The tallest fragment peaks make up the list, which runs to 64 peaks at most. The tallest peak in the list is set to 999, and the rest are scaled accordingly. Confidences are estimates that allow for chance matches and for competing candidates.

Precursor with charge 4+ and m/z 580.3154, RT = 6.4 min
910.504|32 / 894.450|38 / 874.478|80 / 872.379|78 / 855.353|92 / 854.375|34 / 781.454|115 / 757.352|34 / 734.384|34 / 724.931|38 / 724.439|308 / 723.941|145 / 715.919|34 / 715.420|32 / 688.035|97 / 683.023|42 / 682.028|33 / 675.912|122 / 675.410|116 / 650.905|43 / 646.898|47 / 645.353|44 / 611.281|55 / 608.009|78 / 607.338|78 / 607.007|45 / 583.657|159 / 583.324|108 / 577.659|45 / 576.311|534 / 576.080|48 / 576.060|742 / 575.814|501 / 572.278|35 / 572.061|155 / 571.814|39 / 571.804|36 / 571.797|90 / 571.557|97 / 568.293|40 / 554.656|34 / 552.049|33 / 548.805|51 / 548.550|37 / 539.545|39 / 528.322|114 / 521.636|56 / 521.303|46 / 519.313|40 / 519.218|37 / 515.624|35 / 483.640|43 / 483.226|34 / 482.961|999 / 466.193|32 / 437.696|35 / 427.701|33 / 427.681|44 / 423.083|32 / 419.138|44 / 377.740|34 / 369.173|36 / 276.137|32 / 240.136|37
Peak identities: {"y4+": 528.322, "y11++": 646.898, "y12++": 675.410, "y13++": 723.941, "y13+++": 482.961, "y14++": 781.454, "y14+++": 521.303, "y16++": 874.478, "y16+++": 583.324, "y17+++": 607.007, "y19+++": 688.035, "b7+": 757.352, "b8+": 872.379, "b19+++": 682.028, "y13-NH3++": 715.420, "b2-NH3+": 240.136, "b3-NH3+": 369.173, "b4-NH3+": 483.226, "b6-NH3+": 611.281, "b8-H2O+": 854.375, "b8-NH3+": 855.353, "b8-H2O++": 427.681, "prec-H2O++++": 575.814, "prec-NH3++++": 576.060, "y14+++ isotope": 521.636, "prec-NH3++++ isotope": 576.311, "y16+++ isotope": 583.657, "y17+++ isotope": 607.338, "y12++ isotope": 675.912, "y13-NH3++ isotope": 715.919}
Peptide: QKENAGEDPGLARQAPKPRKQ
Reliability: 90%
Alternatives: -
Calculated mass: 2317.2251 Da; Precursor mass error: +3.2 ppm; Intensity explained: 72%; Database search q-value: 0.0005; From protein: Dermcidin (DCD, P81605); Species: Homo sapiens; Precursor neutral mass: 2317.232 Da

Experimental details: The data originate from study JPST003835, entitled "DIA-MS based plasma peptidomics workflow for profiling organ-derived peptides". Organism(s): Mus musculus. Sample details: material: plasma; extract: endogenous peptide extract. No enzymatic digestion preceded the measurement of these peptides. The measurements were made on timsTOF HT.